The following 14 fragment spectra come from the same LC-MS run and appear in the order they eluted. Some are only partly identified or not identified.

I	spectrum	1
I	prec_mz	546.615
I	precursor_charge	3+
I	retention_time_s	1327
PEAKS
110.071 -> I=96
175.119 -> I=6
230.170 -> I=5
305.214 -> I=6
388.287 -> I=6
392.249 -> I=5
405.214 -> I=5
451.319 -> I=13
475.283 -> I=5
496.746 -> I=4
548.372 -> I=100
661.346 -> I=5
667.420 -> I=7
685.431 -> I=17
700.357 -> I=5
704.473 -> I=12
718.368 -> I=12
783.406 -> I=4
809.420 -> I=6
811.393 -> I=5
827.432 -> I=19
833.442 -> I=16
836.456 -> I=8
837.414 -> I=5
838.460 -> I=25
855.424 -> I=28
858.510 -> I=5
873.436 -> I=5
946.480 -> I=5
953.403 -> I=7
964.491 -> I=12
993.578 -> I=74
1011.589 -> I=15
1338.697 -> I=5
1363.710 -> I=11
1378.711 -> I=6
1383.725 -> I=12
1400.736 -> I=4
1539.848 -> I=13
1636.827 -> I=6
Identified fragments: {"451.319": "y1 +K[TMTpro]", "548.372": "y2 +P", "685.431": "y3 +H", "953.403": "b6", "667.420": "y3-H2O", "475.283": "b2-H3PO4", "661.346": "b4-H3PO4", "718.368": "b5-H3PO4", "855.424": "b6-H3PO4", "496.746": "b7-H3PO4^2+", "110.071": "imm. H", "305.214": "whole tag"}
Best hit: [TMTpro]-TS[Phospho]GEGHHPK[TMTpro] - low; or [TMTpro]-T[Phospho]SGEGHHPK[TMTpro] - low

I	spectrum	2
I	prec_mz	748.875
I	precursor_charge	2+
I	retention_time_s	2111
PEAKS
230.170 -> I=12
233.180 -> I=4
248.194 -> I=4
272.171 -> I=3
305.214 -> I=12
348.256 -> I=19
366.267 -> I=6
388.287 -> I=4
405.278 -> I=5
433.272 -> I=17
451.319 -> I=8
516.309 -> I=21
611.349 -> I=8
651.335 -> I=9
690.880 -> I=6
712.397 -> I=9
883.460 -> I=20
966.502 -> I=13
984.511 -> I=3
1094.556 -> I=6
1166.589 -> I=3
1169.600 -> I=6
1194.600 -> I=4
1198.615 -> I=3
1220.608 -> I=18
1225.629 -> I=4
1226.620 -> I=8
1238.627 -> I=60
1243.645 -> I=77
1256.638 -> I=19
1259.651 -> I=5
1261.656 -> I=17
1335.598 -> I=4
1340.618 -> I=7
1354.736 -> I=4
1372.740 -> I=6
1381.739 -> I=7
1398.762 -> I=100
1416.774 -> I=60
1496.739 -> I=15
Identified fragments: {"451.319": "y1 +K[TMTpro]", "611.349": "y2 +C[Carbamidomethyl]", "712.397": "y3 +T", "883.460": "y5 +GN", "433.272": "b1 +[TMTpro]-Q", "966.502": "y6-H3PO4", "516.309": "b2-H3PO4", "405.278": "a1", "1496.739": "parent", "305.214": "whole tag"}
Best hit: [TMTpro]-QT[Phospho]GNTC[Carbamidomethyl]K[TMTpro] - very high
Formula: C46[13C]14H104N13[15N]4O22PS

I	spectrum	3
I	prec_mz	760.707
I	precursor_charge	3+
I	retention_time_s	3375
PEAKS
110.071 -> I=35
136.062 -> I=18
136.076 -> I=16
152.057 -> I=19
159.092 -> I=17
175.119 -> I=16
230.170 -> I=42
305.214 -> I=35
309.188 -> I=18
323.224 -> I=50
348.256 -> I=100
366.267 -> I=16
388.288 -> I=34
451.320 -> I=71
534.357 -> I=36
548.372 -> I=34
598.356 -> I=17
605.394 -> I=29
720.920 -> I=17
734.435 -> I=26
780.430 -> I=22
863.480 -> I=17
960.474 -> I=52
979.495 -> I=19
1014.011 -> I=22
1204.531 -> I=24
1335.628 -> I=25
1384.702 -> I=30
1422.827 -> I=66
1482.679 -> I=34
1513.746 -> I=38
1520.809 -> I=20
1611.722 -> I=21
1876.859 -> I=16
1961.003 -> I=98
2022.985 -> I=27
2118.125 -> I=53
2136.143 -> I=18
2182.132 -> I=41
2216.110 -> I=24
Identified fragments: {"451.320": "y1 +K[TMTpro]", "598.356": "y2 +M[Oxidation]", "1482.679": "b10", "1611.722": "b11 +E", "534.357": "y2-CH4SO", "605.394": "y3-CH4SO", "734.435": "y4-CH4SO", "863.480": "y5-CH4SO", "309.188": "b3-H3PO4^2+", "780.430": "b4-H3PO4", "1335.628": "b9-H2O", "1384.702": "b10-H3PO4", "1513.746": "b11-H3PO4", "136.076": "imm. Y", "305.214": "whole tag"}
Best hit: [TMTpro]-SRS[Phospho]YSSTSIEEAM[Oxidation]K[TMTpro] - moderate; or [TMTpro]-S[Phospho]RSYSSTSIEEAM[Oxidation]K[TMTpro] - very low

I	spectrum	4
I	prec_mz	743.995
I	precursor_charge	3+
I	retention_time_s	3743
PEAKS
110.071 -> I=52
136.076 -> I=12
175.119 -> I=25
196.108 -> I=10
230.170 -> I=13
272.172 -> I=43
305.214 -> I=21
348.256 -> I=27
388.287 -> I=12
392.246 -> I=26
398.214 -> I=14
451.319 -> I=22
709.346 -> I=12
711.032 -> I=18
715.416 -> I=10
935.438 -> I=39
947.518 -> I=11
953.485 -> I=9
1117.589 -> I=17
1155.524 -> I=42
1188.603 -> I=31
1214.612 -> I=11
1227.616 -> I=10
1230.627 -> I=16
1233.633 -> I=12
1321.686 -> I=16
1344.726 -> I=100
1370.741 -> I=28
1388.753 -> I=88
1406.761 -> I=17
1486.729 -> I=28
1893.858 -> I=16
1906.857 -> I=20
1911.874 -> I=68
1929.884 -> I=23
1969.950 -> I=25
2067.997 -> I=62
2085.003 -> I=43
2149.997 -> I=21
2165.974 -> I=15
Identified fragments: {"175.119": "y1 +R", "709.346": "y5", "935.438": "y7 +PE", "1155.524": "y9 +GY", "715.416": "b4-H3PO4", "136.076": "imm. Y", "305.214": "whole tag"}
Best hit: [TMTpro]-GQRS[Phospho]M[Oxidation]DGYPEQFC[Carbamidomethyl]VR - high
Formula: C84[13C]7H142N25[15N]2O32PS2

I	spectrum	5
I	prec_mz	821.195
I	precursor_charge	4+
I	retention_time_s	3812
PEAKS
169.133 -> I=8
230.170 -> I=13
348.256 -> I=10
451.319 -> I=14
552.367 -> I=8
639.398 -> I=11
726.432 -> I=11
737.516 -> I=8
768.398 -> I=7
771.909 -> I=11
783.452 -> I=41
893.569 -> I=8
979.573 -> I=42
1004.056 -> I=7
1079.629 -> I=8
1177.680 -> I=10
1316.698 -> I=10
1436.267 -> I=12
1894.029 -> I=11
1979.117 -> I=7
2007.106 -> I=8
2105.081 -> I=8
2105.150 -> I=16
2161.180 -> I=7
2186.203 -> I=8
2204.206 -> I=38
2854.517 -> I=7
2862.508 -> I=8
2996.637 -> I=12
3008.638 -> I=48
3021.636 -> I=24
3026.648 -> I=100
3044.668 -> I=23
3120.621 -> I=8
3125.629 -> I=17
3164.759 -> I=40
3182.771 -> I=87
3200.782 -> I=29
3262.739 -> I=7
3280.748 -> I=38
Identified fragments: {"451.319": "y1 +K[TMTpro]", "552.367": "y2 +T", "639.398": "y3 +S", "726.432": "y4 +S", "783.452": "y5 +G", "979.573": "y7 +PV", "1177.680": "y9 +PT", "2105.150": "y18", "737.516": "b1 +[TMTpro]-K[TMTpro]", "2105.081": "b14", "768.398": "b16^3+ +PT", "893.569": "b3-H3PO4", "1079.629": "b5-H3PO4", "1894.029": "b13-H3PO4", "2007.106": "b14-H3PO4", "1004.056": "b14-H3PO4^2+"}
Best hit: [TMTpro]-K[TMTpro]SS[Phospho]ADSTSARPSQIPTPVGSSTK[TMTpro] - low; or [TMTpro]-K[TMTpro]S[Phospho]SADSTSARPSQIPTPVGSSTK[TMTpro] - very low; or [TMTpro]-K[TMTpro]SSADS[Phospho]TSARPSQIPTPVGSSTK[TMTpro] - very low

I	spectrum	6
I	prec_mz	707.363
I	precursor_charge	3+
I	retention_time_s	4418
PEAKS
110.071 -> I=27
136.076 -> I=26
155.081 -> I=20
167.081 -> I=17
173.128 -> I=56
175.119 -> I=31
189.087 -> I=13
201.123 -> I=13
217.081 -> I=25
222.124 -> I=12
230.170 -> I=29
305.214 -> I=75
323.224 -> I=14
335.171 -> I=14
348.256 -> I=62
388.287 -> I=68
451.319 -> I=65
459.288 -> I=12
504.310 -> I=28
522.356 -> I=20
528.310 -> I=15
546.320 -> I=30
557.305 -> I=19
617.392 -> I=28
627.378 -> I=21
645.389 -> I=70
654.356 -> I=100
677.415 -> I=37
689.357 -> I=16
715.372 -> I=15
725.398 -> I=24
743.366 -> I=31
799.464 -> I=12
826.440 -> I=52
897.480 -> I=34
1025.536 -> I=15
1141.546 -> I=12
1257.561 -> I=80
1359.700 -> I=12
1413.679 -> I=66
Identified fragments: {"175.119": "y1 +R", "557.305": "y5", "654.356": "y6 +P", "725.398": "y7 +A", "826.440": "y8 +T", "897.480": "y9 +A", "1025.536": "y10 +Q", "689.357": "y14^2+", "743.366": "b4", "1359.700": "y14-H2O", "459.288": "b2-H3PO4", "546.320": "b3-H3PO4", "645.389": "b4-H3PO4", "799.464": "b6-H3PO4", "348.256": "a1", "715.372": "a4", "305.214": "whole tag"}
Best hit: [TMTpro]-AT[Phospho]SVPGPTQATAPPEVGR - moderate; or [TMTpro]-ATS[Phospho]VPGPTQATAPPEVGR - very low

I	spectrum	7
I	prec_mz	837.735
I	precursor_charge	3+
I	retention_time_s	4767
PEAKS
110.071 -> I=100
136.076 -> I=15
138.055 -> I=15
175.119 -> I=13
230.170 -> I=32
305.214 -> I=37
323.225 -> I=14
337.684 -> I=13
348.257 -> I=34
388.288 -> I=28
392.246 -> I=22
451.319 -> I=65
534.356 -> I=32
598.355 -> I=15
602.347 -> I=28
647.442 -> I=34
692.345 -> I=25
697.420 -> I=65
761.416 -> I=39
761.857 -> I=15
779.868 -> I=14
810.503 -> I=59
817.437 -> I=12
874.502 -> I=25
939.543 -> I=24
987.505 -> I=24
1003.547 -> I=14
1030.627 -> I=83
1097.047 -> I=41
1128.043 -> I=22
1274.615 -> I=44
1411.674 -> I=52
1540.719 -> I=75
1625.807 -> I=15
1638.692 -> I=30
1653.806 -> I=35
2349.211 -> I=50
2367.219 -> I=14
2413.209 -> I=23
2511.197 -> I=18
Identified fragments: {"451.319": "y1 +K[TMTpro]", "598.355": "y2 +M[Oxidation]", "761.416": "y3 +Y", "874.502": "y4 +I", "1003.547": "y5 +E", "692.345": "y8^2+ +ENH", "392.246": "b1 +[TMTpro]-S", "534.356": "y2-CH4SO", "697.420": "y3-CH4SO", "810.503": "y4-CH4SO", "939.543": "y5-CH4SO", "602.347": "b3-H2O", "817.437": "b6-H3PO4", "2511.197": "parent", "110.071": "imm. H", "136.076": "imm. Y", "305.214": "whole tag"}
Best hit: [TMTpro]-SLDGAS[Phospho]VNENHEIYM[Oxidation]K[TMTpro] - moderate; or [TMTpro]-S[Phospho]LDGASVNENHEIYM[Oxidation]K[TMTpro] - very low

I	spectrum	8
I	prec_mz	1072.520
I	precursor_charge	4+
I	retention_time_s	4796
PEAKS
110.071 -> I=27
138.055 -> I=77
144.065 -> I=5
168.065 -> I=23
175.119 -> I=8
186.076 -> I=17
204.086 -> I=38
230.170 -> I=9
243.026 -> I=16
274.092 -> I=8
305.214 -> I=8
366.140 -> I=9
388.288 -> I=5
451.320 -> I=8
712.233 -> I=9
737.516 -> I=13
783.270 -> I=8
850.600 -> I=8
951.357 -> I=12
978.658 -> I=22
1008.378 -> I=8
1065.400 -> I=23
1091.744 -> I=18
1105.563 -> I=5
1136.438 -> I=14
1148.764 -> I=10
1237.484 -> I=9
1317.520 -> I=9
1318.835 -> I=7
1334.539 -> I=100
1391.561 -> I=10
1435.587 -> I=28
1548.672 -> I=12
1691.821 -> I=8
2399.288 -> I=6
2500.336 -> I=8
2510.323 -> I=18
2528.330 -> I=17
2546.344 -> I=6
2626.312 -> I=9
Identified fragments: {"175.119": "y1 +R", "712.233": "y5", "783.270": "y6 +A", "951.357": "y8 +PA", "1008.378": "y9 +G", "1065.400": "y10 +G", "1136.438": "y11 +A", "1237.484": "y12 +T", "1334.539": "y13 +P", "1435.587": "y14 +T", "1548.672": "y15 +L", "737.516": "b1 +[TMTpro]-K[TMTpro]", "850.600": "b2 +L", "978.658": "b3 +Q", "1091.744": "b4 +L", "1148.764": "b5 +G", "2626.312": "b19", "1317.520": "y13-NH3", "1318.835": "b7-H3PO4", "2399.288": "b18-H3PO4", "2528.330": "b19-H3PO4", "110.071": "imm. H", "305.214": "whole tag"}
Best hit: [TMTpro]-K[TMTpro]LQLGTS[Phospho]QEGQGQTASHGELLTPTAGGPAAGC[Carbamidomethyl]C[Carbamidomethyl]C[Carbamidomethyl]R - low; or [TMTpro]-K[TMTpro]LQLGTSQEGQGQTAS[Phospho]HGELLTPTAGGPAAGC[Carbamidomethyl]C[Carbamidomethyl]C[Carbamidomethyl]R - very low; or [TMTpro]-K[TMTpro]LQLGT[Phospho]SQEGQGQTASHGELLTPTAGGPAAGC[Carbamidomethyl]C[Carbamidomethyl]C[Carbamidomethyl]R - very low; or [TMTpro]-K[TMTpro]LQLGTSQEGQGQT[Phospho]ASHGELLTPTAGGPAAGC[Carbamidomethyl]C[Carbamidomethyl]C[Carbamidomethyl]R - very low

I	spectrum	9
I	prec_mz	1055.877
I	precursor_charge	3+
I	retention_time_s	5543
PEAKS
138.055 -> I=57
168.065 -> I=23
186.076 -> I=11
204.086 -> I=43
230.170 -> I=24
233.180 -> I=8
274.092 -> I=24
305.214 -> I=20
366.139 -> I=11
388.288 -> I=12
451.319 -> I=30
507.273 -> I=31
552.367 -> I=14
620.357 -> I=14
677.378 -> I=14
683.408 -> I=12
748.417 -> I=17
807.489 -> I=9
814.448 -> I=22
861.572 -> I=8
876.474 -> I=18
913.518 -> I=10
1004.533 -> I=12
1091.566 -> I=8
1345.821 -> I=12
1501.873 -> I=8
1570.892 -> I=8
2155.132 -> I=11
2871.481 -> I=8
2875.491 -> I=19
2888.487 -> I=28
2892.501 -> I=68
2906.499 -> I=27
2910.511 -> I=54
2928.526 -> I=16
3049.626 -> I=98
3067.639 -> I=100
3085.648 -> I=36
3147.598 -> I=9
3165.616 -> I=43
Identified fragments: {"451.319": "y1 +K[TMTpro]", "552.367": "y2 +T", "683.408": "y3 +M", "814.448": "y4 +M", "913.518": "y5 +V", "1345.821": "y6 +K[TMTpro]", "507.273": "b2 +[TMTpro]-SD", "620.357": "b3 +I", "677.378": "b4 +G", "748.417": "b5 +A", "876.474": "b6 +Q", "1004.533": "b7 +Q", "1091.566": "b8 +S", "1501.873": "y8-H3PO4", "2155.132": "b16-H3PO4", "3165.616": "parent", "305.214": "whole tag"}
Best hit: [TMTpro]-SDIGAQQSGMSLSSS[Phospho]K[TMTpro]VMMTK[TMTpro] - low; or [TMTpro]-SDIGAQQSGMSLSS[Phospho]SK[TMTpro]VMMTK[TMTpro] - very low; or [TMTpro]-SDIGAQQSGMS[Phospho]LSSSK[TMTpro]VMMTK[TMTpro] - very low; or [TMTpro]-SDIGAQQSGMSLS[Phospho]SSK[TMTpro]VMMTK[TMTpro] - very low

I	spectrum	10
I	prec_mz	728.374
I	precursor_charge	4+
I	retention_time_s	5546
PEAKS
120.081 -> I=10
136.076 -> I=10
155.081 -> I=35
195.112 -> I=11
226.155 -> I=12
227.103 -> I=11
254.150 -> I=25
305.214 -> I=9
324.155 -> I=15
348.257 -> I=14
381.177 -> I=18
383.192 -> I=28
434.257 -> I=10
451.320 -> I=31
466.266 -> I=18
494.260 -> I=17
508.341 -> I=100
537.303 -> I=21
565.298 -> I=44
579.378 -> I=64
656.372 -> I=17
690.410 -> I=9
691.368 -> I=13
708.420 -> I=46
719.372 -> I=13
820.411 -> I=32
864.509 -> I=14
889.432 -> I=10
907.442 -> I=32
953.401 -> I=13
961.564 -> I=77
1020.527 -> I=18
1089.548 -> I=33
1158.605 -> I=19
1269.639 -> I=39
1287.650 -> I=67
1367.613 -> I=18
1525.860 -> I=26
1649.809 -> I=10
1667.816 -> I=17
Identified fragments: {"451.320": "y1 +K[TMTpro]", "508.341": "y2 +G", "579.378": "y3 +A", "708.420": "y4 +E", "864.509": "y6 +GV", "961.564": "y7 +P", "1525.860": "y13", "691.368": "b5", "820.411": "b6 +E", "907.442": "b7 +S", "1020.527": "b8 +I", "690.410": "y4-H2O", "889.432": "b7-H2O", "1089.548": "b9-H3PO4", "1287.650": "b11-H3PO4", "1367.613": "b11-H2O", "1667.816": "b15-H3PO4", "155.081": "int(PG)", "195.112": "int(PP)", "227.103": "int(PE)", "254.150": "int(PGV)", "324.155": "int(PPE)", "381.177": "int(PPEG)", "383.192": "int(PGVE)", "494.260": "int(PPEGL)", "565.298": "int(PPEGLA)", "305.214": "whole tag"}
Best hit: [TMTpro]-SQGGGESIS[Phospho]PTPPEGLAPGVEAGK[TMTpro] - high; or [TMTpro]-SQGGGESISPT[Phospho]PPEGLAPGVEAGK[TMTpro] - very low
Formula: C110[13C]14H203N28[15N]4O45P

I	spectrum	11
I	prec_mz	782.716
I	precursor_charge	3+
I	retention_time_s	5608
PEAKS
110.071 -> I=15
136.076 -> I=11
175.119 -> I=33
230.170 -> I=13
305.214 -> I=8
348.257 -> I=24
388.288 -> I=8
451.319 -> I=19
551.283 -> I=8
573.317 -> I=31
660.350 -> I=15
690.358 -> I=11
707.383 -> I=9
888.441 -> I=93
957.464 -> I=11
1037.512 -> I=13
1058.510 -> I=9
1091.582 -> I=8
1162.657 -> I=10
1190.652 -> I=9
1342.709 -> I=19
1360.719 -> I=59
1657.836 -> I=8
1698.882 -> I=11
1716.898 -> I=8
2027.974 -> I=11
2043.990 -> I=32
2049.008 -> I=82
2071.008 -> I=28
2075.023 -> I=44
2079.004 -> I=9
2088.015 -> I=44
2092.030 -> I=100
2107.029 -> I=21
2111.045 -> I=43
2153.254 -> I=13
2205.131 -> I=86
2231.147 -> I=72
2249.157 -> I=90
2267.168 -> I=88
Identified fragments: {"175.119": "y1 +R", "573.317": "y5", "660.350": "y6 +S", "888.441": "y8 +PM", "551.283": "b2 +[TMTpro]-MD", "707.383": "b3 +R", "1091.582": "b7", "1190.652": "b8 +V", "957.464": "y9-H3PO4", "1058.510": "y10-H3PO4", "690.358": "b3-NH3", "1360.719": "b10-H3PO4", "1162.657": "a8", "305.214": "whole tag"}
Best hit: [TMTpro]-MDRPSISVTS[Phospho]PMSPGMLR - high
Formula: C89[13C]7H166N25[15N]2O32PS3

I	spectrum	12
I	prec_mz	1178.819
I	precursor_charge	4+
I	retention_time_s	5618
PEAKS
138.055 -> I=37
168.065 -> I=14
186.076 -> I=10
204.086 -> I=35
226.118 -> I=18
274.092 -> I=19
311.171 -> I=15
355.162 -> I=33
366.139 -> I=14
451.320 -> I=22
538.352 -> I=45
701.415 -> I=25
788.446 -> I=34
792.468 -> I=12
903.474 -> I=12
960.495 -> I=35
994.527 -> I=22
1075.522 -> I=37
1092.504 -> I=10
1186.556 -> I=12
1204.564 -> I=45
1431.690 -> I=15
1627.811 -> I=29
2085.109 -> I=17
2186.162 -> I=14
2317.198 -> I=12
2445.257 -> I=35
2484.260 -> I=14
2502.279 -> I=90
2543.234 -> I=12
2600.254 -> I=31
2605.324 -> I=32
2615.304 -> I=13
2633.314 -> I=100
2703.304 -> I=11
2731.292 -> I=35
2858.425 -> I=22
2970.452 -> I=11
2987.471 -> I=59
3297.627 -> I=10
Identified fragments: {"451.320": "y1 +K[TMTpro]", "538.352": "y2 +S", "701.415": "y3 +Y", "788.446": "y4 +S", "903.474": "y5 +D", "960.495": "y6 +G", "1075.522": "y7 +D", "1204.564": "y8 +E", "1431.690": "y10 +NI", "1627.811": "y12 +PV", "1092.504": "b6", "2543.234": "b16", "2600.254": "b17 +G", "2731.292": "b18 +M", "1186.556": "y8-H2O", "792.468": "b4-H3PO4", "994.527": "b6-H3PO4", "2085.109": "b13-H3PO4", "2186.162": "b14-H3PO4", "2317.198": "b15-H3PO4", "2445.257": "b16-H3PO4", "2502.279": "b17-H3PO4", "2633.314": "b18-H3PO4", "2858.425": "b20-H3PO4", "2987.471": "b21-H3PO4", "3297.627": "b24-H3PO4", "2703.304": "a18", "226.118": "int(PQ)", "311.171": "int(PVN)", "355.162": "int(PQE)"}
Best hit: [TMTpro]-RYVS[Phospho]SDGTEK[TMTpro]EEITMQGMPQEPVNIEDGDSYSK[TMTpro] - moderate; or [TMTpro]-RYVSS[Phospho]DGTEK[TMTpro]EEITMQGMPQEPVNIEDGDSYSK[TMTpro] - very low

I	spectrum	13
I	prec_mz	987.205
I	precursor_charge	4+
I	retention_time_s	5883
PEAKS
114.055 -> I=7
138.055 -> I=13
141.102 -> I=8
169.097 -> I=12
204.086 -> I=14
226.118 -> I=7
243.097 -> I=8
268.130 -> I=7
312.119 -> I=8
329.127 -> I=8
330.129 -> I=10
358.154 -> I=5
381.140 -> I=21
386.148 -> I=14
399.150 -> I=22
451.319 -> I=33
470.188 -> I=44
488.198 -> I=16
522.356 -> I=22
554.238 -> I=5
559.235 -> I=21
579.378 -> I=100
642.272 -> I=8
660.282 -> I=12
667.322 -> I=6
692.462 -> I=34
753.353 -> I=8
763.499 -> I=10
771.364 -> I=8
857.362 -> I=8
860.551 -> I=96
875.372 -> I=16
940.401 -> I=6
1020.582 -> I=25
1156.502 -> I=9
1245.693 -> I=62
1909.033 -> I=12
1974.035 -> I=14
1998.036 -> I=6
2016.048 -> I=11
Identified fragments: {"451.319": "y1 +K[TMTpro]", "522.356": "y2 +A", "579.378": "y3 +G", "692.462": "y4 +L", "763.499": "y5 +A", "860.551": "y6 +P", "1020.582": "y7 +C[Carbamidomethyl]", "1245.693": "y10 +PGA", "114.055": "b1 +[Acetyl]-A", "243.097": "b2 +E", "330.129": "b3 +S", "488.198": "b5 +SA", "559.235": "b6 +A", "660.282": "b7 +T", "875.372": "b9 +QS", "1998.036": "y20-H3PO4", "312.119": "b3-H2O", "399.150": "b4-H2O", "470.188": "b5-H2O", "642.272": "b7-H2O", "857.362": "b9-H2O", "141.102": "int(PA-CO)", "169.097": "int(PA)", "226.118": "int(PGA)", "329.127": "int(AC[Carbamidomethyl]P)", "386.148": "int(PGAC[Carbamidomethyl])", "554.238": "int(PGAC[Carbamidomethyl]PA)"}
Best hit: [Acetyl]-AESSAATQSPSVSSSSSGAEPSTLGGGGGS[Phospho]PGAC[Carbamidomethyl]PALGAK[TMTpro] - very low; or [Acetyl]-AESSAATQSPS[Phospho]VSSSSSGAEPSTLGGGGGSPGAC[Carbamidomethyl]PALGAK[TMTpro] - very low; or [Acetyl]-AESSAATQSPSVS[Phospho]SSSSGAEPSTLGGGGGSPGAC[Carbamidomethyl]PALGAK[TMTpro] - very low; or [Acetyl]-AESSAATQSPSVSS[Phospho]SSSGAEPSTLGGGGGSPGAC[Carbamidomethyl]PALGAK[TMTpro] - very low

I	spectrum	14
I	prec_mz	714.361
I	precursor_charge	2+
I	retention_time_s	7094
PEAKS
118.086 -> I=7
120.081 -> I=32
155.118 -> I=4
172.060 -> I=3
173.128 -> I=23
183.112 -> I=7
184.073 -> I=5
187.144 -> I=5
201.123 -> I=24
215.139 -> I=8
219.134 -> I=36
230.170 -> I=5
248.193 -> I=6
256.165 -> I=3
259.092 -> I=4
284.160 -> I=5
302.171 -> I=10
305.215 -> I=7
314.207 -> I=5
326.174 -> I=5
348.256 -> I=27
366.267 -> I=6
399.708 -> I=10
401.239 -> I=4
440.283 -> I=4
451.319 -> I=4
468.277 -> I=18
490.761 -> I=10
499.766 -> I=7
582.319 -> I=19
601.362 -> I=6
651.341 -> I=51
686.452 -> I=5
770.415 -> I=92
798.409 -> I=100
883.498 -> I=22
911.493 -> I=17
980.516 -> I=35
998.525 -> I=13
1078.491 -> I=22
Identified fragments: {"118.086": "y1 +V", "219.134": "y2 +T", "468.277": "b1 +[TMTpro]-Y", "582.319": "b2 +N", "201.123": "y2-H2O", "314.207": "y3-H2O", "401.239": "y4-H2O", "651.341": "b3-H3PO4", "798.409": "b4-H3PO4", "911.493": "b5-H3PO4", "998.525": "b6-H3PO4", "1078.491": "b6-H2O", "440.283": "a1", "187.144": "int(LT-CO)", "215.139": "int(LT)", "284.160": "int(SLT-H2O)", "302.171": "int(SLT)", "120.081": "imm. F", "305.215": "whole tag"}
Best hit: [TMTpro]-YNS[Phospho]FISLTV - very high
Formula: C57[13C]7H100N11[15N]2O21P

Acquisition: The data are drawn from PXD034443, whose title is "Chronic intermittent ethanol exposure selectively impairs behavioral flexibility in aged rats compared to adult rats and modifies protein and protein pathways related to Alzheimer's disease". The specimen is from Rattus norvegicus. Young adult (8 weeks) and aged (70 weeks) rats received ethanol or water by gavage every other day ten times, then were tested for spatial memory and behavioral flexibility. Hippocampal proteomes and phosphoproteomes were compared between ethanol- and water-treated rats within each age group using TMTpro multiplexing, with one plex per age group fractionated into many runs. Experimental condition: material: hippocampus; time: aged (70 weeks old at start); extract: phosphopeptide enrichment; tmt mix: ethanol gavage and water gavage rats; fraction: 5. Proteins were subjected to digestion with trypsin. What were the spectra measured on? Q Exactive HF.